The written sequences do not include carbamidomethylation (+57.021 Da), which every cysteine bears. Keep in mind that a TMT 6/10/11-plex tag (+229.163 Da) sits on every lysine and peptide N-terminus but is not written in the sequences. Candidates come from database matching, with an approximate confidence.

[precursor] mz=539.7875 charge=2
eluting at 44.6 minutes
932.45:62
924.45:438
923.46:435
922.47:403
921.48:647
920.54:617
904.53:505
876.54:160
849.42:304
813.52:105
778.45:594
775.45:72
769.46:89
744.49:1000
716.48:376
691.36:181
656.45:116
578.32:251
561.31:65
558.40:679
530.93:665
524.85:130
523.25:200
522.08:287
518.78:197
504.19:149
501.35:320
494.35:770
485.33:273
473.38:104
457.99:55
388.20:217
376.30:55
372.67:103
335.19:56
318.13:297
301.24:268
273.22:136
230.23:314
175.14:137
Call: ASLGWCR
ID confidence: 99%
PTMs: only the fixed ones | Molecular formula: C44[13C]4H76N13[15N]O12S | Calculated mass: 1077.5592 Da | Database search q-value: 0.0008 | Protein match: Pogo transposable element with KRAB domain (POGK, Q9P215) | Position in protein: 305-311 | Protein's organism: Homo sapiens | Residues whose order the peaks leave open: none
Peaks accounted for: 175.14: y1 | 273.22: a1 | 301.24: b1 | 318.13: y2-NH3 | 335.19: y2 | 388.20: b2 | 473.38: a3 | 501.35: b3 | 504.19: y3-NH3 | 530.93: precursor-H2O²⁺ | 558.40: b4 | 561.31: y4-NH3 | 578.32: y4 | 691.36: y5 | 744.49: b5 | 778.45: y6 | 876.54: a6 | 904.53: b6

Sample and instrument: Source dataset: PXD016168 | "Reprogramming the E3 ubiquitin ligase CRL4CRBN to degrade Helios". Material from Homo sapiens was analysed. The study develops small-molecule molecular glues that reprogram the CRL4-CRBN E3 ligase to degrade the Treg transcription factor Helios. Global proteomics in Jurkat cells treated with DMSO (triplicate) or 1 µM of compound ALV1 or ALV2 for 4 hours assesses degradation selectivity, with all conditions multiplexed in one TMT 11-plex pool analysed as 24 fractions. The sample was digested using trypsin. Fragmentation was carried out by CID, with Orbitrap Fusion Lumos as the instrument. Fragments were measured at unit resolution, so match them within 0.5 m/z.